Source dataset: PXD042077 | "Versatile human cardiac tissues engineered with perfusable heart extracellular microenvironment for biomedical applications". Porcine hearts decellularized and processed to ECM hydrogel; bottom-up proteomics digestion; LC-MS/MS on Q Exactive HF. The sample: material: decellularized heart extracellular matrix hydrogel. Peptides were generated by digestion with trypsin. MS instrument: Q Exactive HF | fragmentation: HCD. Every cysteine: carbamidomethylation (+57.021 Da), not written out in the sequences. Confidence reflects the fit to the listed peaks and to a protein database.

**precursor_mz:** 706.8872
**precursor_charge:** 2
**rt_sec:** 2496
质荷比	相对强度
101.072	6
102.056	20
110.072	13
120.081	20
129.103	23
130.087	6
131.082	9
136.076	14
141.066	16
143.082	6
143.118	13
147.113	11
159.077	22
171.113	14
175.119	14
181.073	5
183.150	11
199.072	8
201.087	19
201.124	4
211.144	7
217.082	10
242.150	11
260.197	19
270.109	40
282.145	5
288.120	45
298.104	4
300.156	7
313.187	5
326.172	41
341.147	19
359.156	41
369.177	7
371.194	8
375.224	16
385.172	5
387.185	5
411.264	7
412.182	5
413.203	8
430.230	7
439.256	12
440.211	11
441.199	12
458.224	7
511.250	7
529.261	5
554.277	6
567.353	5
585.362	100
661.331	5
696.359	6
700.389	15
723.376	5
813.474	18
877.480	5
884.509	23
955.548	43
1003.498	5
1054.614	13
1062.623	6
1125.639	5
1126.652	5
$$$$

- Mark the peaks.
  imm E 102.056
y1-H2O 129.103
y1-NH3 130.087
a2 131.082
b2-H2O 141.066
internal AA 143.082
internal AV-CO 143.118
y1 147.113
b2 159.077
internal AV 171.113
internal PL-CO 183.150
internal SE-H2O 199.072
internal EA 201.087
internal PL 211.144
internal SE 217.082
internal AVA 242.150
y2 260.197
b3-H2O 270.109
internal EAV-H2O 282.145
b3 288.120
internal EAV 300.156
internal AVAA 313.187
internal LDP 326.172
b4-H2O 341.147
b4 359.156
internal EAVA 371.194
y3 375.224
internal SEAV 387.185
a5 430.230
internal LDPL 439.256
b5-H2O 440.211
internal DPLD 441.199
b5 458.224
b6-H2O 511.250
b6 529.261
y5-H2O 567.353
y5 585.362
y6 700.389
y7 813.474
y8 884.509
y9 955.548
y10 1054.614

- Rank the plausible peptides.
  ASEAVAALDPLDLK
Certainty: 0.99
Other possibilities: none